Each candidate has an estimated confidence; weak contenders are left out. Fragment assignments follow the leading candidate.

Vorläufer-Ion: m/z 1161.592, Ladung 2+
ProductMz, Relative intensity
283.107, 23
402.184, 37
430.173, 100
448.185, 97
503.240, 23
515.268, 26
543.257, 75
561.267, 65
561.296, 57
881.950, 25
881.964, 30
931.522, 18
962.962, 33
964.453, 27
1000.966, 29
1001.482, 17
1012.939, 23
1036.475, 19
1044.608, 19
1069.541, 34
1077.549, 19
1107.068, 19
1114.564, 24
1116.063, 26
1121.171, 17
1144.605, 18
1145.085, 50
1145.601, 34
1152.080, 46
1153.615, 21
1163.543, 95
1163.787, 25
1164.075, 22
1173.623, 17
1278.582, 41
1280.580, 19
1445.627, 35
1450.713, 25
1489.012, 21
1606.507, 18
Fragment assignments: 283.107 [b2-H2O+], 430.173 [b3-H2O+], 448.185 [b3+], 543.257 [b4-H2O+], 561.267 [b4+], 561.296 [y5+], 1450.713 [y13+]
Rank 1: [Carbamidomethyl]-ENFIPTIVNFSAEEISDAIR (35%); or another sequence or form (65%)

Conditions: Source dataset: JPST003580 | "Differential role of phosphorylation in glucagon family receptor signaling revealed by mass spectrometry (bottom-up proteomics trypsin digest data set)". Material from Homo sapiens was analysed. Protease: trypsin.